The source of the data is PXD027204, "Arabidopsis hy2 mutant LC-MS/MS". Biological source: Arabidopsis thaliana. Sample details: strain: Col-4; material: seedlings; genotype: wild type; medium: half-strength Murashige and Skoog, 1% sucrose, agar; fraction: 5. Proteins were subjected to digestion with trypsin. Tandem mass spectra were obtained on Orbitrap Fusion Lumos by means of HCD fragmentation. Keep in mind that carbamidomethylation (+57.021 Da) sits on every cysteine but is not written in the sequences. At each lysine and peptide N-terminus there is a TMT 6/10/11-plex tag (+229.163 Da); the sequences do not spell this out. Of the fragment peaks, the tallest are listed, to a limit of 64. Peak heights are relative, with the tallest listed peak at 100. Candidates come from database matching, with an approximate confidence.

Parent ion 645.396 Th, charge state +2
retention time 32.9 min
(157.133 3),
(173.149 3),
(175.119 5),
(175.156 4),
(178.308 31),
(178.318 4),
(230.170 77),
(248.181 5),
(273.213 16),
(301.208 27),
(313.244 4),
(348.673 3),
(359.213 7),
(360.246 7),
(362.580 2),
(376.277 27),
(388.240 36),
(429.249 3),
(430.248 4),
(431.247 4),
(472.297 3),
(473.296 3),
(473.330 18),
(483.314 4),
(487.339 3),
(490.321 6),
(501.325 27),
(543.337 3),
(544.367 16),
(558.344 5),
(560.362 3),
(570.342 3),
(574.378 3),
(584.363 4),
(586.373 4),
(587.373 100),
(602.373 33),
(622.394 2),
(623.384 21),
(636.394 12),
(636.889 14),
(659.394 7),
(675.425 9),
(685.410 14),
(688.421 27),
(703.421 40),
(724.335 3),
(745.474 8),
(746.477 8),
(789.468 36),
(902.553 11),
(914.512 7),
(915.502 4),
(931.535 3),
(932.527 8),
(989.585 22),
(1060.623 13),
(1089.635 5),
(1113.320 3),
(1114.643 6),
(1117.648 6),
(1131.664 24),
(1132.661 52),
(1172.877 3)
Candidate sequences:
  ASITTPNK (almost certain)
Chemical formula: C51[13C]8H102N12[15N]2O17
Calculated mass: 1288.7756 Da
Matched intensity: 67%
Bonds covered: 7 of 7
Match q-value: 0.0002
Ions assigned: 230.170 is tag ion, 273.213 is a1, 301.208 is b1, 360.246 is a2, 376.277 is y1, 388.240 is b2, 473.296 is y2-NH3, 473.330 is a3, 483.314 is b3-H2O, 490.321 is y2, 501.325 is b3, 570.342 is y3-NH3, 574.378 is a4, 584.363 is b4-H2O, 587.373 is y3, 602.373 is b4, 636.394 is prec-H2O²⁺, 636.889 is prec-NH3²⁺, 675.425 is a5, 685.410 is b5-H2O, 688.421 is y4, 703.421 is b5, 789.468 is y5, 902.553 is y6, 914.512 is b7, 989.585 is y7